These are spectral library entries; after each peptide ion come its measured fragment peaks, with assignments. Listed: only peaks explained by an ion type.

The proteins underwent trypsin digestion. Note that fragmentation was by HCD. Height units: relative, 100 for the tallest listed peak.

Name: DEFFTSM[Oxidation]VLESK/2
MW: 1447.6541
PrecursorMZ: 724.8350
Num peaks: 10
120.08 73 imm(F)
129.10 41 y1-H2O
147.11 20 y1
217.08 53 a2
234.14 27 y2
245.08 100 b2
392.15 44 b3
809.42 39 y7
910.46 85 y8
1057.51 43 y9
Assignment confidence: 99%

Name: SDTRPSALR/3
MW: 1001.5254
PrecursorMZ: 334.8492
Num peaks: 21
86.10 31 imm(L/I)
88.04 5 imm(D)
112.09 10 imm(R-NH3)
158.09 20 y1-NH3
175.07 21 a2
175.12 57 y1
203.07 9 b2
258.16 11 internal TR
271.18 4 y2-NH3
272.17 14 y5²⁺
288.20 8 y2
341.70 5 y6-NH3²⁺
350.22 11 y6²⁺
359.24 5 y3
391.74 8 y7-H2O²⁺
400.74 100 y7²⁺
446.27 12 y4
449.25 15 y8-H2O²⁺
458.25 19 y8²⁺
526.29 6 y5-NH3
543.32 82 y5
Assignment confidence: 99%

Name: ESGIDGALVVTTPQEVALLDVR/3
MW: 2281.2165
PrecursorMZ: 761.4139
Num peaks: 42
175.12 6 y1
198.12 4 internal PQ-CO
199.07 3 b2-H2O
226.12 20 internal PQ
229.12 3 internal ID
242.15 3 internal GAL
274.19 64 y2
355.16 24 internal PQE
357.17 9 internal QEV
369.18 11 b4-H2O
387.19 5 b4
389.21 13 y3
454.23 10 internal PQEV
484.21 6 b5-H2O
502.30 18 y4
541.23 11 b6-H2O
561.81 8 y10-NH3²⁺
570.33 50 y10²⁺
611.85 6 y11-H2O²⁺
612.27 18 b7-H2O
615.38 22 y5
620.86 8 y11²⁺
630.27 11 b7
638.35 5 internal PQEVAL
686.42 48 y6
715.36 7 a8
725.35 15 b8-H2O
743.36 19 b8
755.40 5 precursor-H2O³⁺
785.49 30 y7
824.42 11 b9-H2O
842.43 27 b9
914.53 36 y8
923.49 5 b10-H2O
941.50 10 b10
1024.54 6 b11-H2O
1025.58 6 y9-NH3
1042.58 15 y9
1139.64 100 y10
1143.60 4 b12
1240.69 11 y11
1341.74 16 y12
Assignment confidence: 99%